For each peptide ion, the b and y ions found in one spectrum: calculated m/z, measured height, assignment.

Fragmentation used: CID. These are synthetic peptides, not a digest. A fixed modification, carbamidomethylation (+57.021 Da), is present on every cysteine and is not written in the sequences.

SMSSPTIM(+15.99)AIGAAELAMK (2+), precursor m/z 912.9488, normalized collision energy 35
1678.785;3 b17|1606.818;3 y16|1547.744;3 b16|1519.786;3 y15|1476.707;4 b15|1432.754;30 y14|1363.623;3 b14|1335.701;4 y13|
1234.653;10 y12|1234.581;10 b13|1163.543;4 b12|1121.569;56 y11|1092.506;3 b11|1035.485;15 b10|974.534;24 y10|922.401;2 b9|
903.497;27 y9|869.433;3 y17^2|851.364;5 b8|803.913;18 y16^2|790.413;70 y8|760.397;23 y15^2|733.391;10 y7|716.881;100 y14^2|
704.328;6 b7|668.354;10 y13^2|662.354;12 y6|617.830;2 y12^2|591.317;8 y5|591.244;8 b6|561.288;1 y11^2|490.197;1 b5|
462.274;5 y4|452.252;1 y9^2|393.144;1 b4|349.190;3 y3|306.112;1 b3|278.153;1 y2

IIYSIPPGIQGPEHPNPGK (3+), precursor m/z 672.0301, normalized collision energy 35
1424.728;1 y14|1327.675;1 y13|1230.623;1 y12|1173.601;1 y11|1139.646;1 b11|1082.625;1 b10|1060.517;1 y10|954.566;1 b9|
950.999;1 y18^2|934.489;1 b18^2|905.978;1 b17^2|894.457;43 y17^2|875.437;1 y8|857.452;1 b16^2|812.926;4 y16^2|800.430;1 b15^2|
784.460;1 b7|778.384;1 y7|769.410;4 y15^2|751.904;1 b14^2|712.868;100 y14^2|687.408;1 b6|664.341;1 y13^2|649.342;1 y6|
590.355;9 b5|530.762;1 y10^2|512.283;1 y5|477.271;2 b4|466.733;1 y9^2|438.222;1 y8^2|415.230;1 y4|390.239;1 b3|
325.174;1 y6^2|301.187;1 y3|227.175;2 b2|204.134;1 y2

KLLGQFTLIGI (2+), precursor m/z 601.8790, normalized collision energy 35
1074.656;1 y10|1071.656;15 b10|1014.635;100 b9|961.572;5 y9|901.551;63 b8|848.488;8 y8|791.466;1 y7|788.466;12 b7|
687.419;15 b6|663.408;16 y6|540.350;22 b5|536.332;25 b10^2|516.339;9 y5|507.821;32 b9^2|451.279;13 b8^2|415.292;5 y4|
412.292;6 b4|394.737;1 b7^2|355.270;7 b3|344.213;2 b6^2|302.207;16 y3|242.186;3 b2|189.123;19 y2